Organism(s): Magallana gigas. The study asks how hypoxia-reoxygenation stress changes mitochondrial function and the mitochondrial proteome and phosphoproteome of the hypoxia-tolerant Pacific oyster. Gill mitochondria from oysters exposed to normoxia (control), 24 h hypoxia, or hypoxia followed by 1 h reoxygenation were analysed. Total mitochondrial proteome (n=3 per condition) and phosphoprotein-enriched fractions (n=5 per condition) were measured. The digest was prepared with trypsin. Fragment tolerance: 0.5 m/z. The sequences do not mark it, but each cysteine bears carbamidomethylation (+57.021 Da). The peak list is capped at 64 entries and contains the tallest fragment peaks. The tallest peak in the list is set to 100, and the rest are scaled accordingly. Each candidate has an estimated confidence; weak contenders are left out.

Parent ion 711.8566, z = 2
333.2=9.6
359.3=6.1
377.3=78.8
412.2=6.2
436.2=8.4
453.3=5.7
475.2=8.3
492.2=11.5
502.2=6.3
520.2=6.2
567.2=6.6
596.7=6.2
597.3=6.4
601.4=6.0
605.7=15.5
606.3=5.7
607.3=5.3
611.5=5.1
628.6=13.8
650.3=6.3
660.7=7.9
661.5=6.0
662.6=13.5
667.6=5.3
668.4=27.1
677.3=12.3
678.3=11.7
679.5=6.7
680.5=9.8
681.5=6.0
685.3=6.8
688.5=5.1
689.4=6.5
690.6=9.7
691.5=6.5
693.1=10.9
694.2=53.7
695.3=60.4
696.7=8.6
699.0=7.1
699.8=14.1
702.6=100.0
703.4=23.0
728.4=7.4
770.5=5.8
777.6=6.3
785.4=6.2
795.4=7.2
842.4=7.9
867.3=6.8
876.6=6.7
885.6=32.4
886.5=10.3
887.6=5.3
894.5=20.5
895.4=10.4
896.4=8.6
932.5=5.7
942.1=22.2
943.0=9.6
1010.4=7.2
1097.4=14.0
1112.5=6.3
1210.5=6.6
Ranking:
1. VLLSNTDLMTCR: 99%
Mods: only the fixed ones; Elemental formula: C58H103N17O20S2; Theoretical neutral mass: 1421.7007 Da; Mass error: -1.4 ppm; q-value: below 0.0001; Protein: Uncharacterized protein (CGI_10023154, K1QZI0)
Annotated peaks:
333.2=9.6 (?)
359.3=6.1 (?)
377.3=78.8 (?)
412.2=6.2 (?)
436.2=8.4 (y3)
453.3=5.7 (?)
475.2=8.3 (?)
492.2=11.5 (?)
502.2=6.3 (?)
520.2=6.2 (?)
567.2=6.6 (y4)
596.7=6.2 (?)
597.3=6.4 (?)
601.4=6.0 (?)
605.7=15.5 (?)
606.3=5.7 (?)
607.3=5.3 (?)
611.5=5.1 (b6-NH3)
628.6=13.8 (b6)
650.3=6.3 (?)
660.7=7.9 (?)
661.5=6.0 (?)
662.6=13.5 (y11²⁺)
667.6=5.3 (?)
668.4=27.1 (?)
677.3=12.3 (?)
678.3=11.7 (?)
679.5=6.7 (?)
680.5=9.8 (y5)
681.5=6.0 (?)
685.3=6.8 (?)
688.5=5.1 (?)
689.4=6.5 (?)
690.6=9.7 (?)
691.5=6.5 (?)
693.1=10.9 (?)
694.2=53.7 (?)
695.3=60.4 (?)
696.7=8.6 (?)
699.0=7.1 (?)
699.8=14.1 (?)
702.6=100.0 (prec-H2O²⁺)
703.4=23.0 (?)
728.4=7.4 (?)
770.5=5.8 (?)
777.6=6.3 (?)
785.4=6.2 (?)
795.4=7.2 (y6)
842.4=7.9 (?)
867.3=6.8 (?)
876.6=6.7 (?)
885.6=32.4 (?)
886.5=10.3 (?)
887.6=5.3 (?)
894.5=20.5 (?)
895.4=10.4 (?)
896.4=8.6 (?)
932.5=5.7 (?)
942.1=22.2 (?)
943.0=9.6 (?)
1010.4=7.2 (y8)
1097.4=14.0 (y9)
1112.5=6.3 (?)
1210.5=6.6 (?)